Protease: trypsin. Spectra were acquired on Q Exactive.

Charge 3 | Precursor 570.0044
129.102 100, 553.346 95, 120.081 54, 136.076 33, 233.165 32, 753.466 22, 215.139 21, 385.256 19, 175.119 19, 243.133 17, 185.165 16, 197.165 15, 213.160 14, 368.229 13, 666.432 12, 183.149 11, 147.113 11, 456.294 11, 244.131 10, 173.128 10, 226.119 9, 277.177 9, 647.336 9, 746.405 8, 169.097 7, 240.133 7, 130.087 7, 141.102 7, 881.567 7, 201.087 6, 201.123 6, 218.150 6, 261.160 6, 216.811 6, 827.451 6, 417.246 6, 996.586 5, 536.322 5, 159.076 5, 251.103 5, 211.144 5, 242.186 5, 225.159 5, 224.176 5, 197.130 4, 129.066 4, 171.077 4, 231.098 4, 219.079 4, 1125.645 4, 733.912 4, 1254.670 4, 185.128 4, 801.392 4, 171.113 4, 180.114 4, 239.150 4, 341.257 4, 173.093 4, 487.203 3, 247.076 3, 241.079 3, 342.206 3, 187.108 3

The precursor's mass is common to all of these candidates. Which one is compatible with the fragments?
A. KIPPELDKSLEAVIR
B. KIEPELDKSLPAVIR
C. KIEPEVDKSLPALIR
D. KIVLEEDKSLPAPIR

Select D (KIVLEEDKSLPAPIR). Ion matches (b and y): 3 for A, 3 for B, 4 for C and 15 for D.

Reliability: 99%
Labelled peaks: y1 at 175.119 | b2-H2O at 224.176 | b2-NH3 at 225.159 | b2 at 242.186 | y5++ at 277.177 | b3 at 341.257 | VLE internal at 342.206 | y3-NH3 at 368.229 | y3 at 385.256 | y4 at 456.294 | LEED internal at 487.203 | y5-NH3 at 536.322 | y5 at 553.346 | y6 at 666.432 | y13++ at 733.912 | y7 at 753.466 | b7 at 827.451 | y8 at 881.567 | y9 at 996.586 | y10 at 1125.645 | y11 at 1254.670